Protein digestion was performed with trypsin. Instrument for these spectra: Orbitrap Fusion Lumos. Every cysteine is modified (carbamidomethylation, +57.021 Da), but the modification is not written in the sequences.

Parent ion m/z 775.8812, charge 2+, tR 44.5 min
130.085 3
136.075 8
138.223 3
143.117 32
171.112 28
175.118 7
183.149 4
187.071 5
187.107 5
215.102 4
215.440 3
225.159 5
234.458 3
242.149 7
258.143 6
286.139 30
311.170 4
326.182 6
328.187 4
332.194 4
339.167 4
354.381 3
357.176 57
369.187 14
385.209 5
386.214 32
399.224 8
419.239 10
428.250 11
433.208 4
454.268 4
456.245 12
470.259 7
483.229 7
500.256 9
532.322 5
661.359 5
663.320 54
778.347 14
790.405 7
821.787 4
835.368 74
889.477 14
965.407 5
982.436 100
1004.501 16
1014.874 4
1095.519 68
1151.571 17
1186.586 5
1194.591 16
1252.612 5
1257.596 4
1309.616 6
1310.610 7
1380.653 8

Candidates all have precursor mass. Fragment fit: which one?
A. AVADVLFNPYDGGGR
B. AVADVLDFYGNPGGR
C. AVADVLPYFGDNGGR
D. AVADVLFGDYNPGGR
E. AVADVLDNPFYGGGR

Answer: D, AVADVLFGDYNPGGR. Ion matches (b and y): 11 for A, 12 for B, 10 for C, 15 for D and 10 for E.

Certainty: 99%
Assignments:
immonium Y: 136.075
a2: 143.117
b2: 171.112
y1: 175.118
AD internal: 187.071
DV-CO internal: 187.107
DV internal: 215.102
b3: 242.149
VAD internal: 286.139
DVL internal: 328.187
b4-H2O: 339.167
b4: 357.176
y4-NH3: 369.187
VADV internal: 385.209
y4: 386.214
ADVL internal: 399.224
a5: 428.250
LFGD internal: 433.208
b5: 456.245
y5-NH3: 483.229
y5: 500.256
y6: 663.320
y7: 778.347
y8: 835.368
y9-NH3: 965.407
y9: 982.436
y10: 1095.519
y11: 1194.591
y12: 1309.616
y12 M+1: 1310.610
y13: 1380.653